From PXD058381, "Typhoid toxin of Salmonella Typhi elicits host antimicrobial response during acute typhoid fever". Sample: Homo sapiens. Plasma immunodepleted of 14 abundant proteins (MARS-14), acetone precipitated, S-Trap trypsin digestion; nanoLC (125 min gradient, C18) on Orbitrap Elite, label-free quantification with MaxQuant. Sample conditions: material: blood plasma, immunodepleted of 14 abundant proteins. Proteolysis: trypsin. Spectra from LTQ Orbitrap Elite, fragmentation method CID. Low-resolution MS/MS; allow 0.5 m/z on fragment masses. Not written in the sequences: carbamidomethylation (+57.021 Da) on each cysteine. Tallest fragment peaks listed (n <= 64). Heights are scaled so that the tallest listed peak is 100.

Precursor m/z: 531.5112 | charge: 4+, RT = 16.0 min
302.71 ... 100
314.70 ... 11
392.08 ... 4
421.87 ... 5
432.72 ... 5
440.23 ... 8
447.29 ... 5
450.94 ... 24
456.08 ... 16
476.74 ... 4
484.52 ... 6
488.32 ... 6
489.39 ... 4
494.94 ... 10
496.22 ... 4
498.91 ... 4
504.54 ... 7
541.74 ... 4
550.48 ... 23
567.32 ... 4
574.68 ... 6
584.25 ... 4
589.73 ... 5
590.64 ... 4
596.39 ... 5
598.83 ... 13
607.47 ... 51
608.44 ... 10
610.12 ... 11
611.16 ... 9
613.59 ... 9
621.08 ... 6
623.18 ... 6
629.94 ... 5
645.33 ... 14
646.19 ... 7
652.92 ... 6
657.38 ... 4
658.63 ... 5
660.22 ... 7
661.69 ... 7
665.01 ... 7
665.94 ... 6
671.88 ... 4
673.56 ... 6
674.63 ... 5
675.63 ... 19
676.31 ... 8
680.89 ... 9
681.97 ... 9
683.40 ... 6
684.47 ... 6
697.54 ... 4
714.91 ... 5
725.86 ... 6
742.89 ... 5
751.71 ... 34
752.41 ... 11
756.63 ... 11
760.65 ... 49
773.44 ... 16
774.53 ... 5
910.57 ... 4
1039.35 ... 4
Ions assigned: y5(2+) = 302.71, y10(2+) = 607.47, b12(2+) = 760.65, b12-18(2+) or b12-17(2+) = 751.71, y11(3+) = 450.94, y9(2+) = 550.48, y11(2+) = 675.63, b6 = 773.44, b7(2+) = 456.08, y7(2+) = 440.23, b6 iso1 = 774.53, b5-17 = 657.38
Candidate sequences: {"QYRLIVHNGYCDGRSER": 0.99}
Mods: only the fixed ones
Calculated mass: 2122.0127 Da
Mass error: +1.4 ppm
From protein: Retinol-binding protein 4 (RBP4, P02753)
Protein positions: 182-198
Organism: Homo sapiens
Precursor neutral mass: 2122.016 Da